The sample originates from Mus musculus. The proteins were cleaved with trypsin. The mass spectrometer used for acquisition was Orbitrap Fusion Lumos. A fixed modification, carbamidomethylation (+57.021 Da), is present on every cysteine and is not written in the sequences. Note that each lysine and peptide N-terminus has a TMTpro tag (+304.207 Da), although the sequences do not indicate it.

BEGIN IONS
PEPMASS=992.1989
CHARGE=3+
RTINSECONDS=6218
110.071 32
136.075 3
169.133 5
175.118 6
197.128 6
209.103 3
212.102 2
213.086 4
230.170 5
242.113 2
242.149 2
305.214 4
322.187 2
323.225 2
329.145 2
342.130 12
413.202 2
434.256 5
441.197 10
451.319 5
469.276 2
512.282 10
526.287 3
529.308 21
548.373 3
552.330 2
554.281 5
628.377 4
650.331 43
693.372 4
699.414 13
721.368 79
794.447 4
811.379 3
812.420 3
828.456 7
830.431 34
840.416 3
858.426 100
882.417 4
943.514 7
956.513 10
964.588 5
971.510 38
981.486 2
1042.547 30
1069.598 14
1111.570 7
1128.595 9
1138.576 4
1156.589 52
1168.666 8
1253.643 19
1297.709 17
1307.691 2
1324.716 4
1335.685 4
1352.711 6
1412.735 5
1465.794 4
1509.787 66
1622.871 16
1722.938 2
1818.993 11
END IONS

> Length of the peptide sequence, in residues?
The peptide is 25 residues long.

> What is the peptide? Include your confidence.
#1 ETDAHLANPVLPDEVLQEAVPGSIR (very strong, 99%)

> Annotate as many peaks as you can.
m/z 110.071: immonium H
m/z 169.133: internal PV-CO
m/z 175.118: y1
m/z 197.128: internal PV
m/z 209.103: internal AH
m/z 212.102: internal NP
m/z 213.086: internal PD
m/z 242.113: internal PGS
m/z 242.149: internal LQ
m/z 305.214: whole tag
m/z 322.187: internal AHL
m/z 329.145: internal QEA
m/z 342.130: internal PDE
m/z 434.256: b1
m/z 441.197: internal PDEV
m/z 512.282: y5-NH3
m/z 529.308: y5
m/z 554.281: internal PDEVL
m/z 628.377: y6
m/z 650.331: b3
m/z 693.372: a4
m/z 699.414: y7
m/z 721.368: b4
m/z 828.456: y8
m/z 830.431: b13-H2O²⁺
m/z 840.416: b5-H2O
m/z 858.426: b5
m/z 943.514: a6
m/z 956.513: y9
m/z 971.510: b6
m/z 1042.547: b7
m/z 1069.598: y10
m/z 1128.595: a8
m/z 1156.589: b8
m/z 1168.666: y11
m/z 1253.643: b9
m/z 1297.709: y12
m/z 1324.716: a10
m/z 1335.685: b10-NH3
m/z 1352.711: b10
m/z 1412.735: y13
m/z 1465.794: b11
m/z 1509.787: y14
m/z 1622.871: y15
m/z 1818.993: y17

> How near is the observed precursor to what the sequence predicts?
The deviation from the calculated m/z of 992.1983 is +0.6 ppm.

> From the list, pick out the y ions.
y1, y5, y6, y7, y8, y9, y10, y11, y12, y13, y14, y15 and y17.

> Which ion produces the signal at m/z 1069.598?
m/z: 1069.598 | Ion: y10 | Description: the last 10 residues (LQEAVPGSIR), charge 1+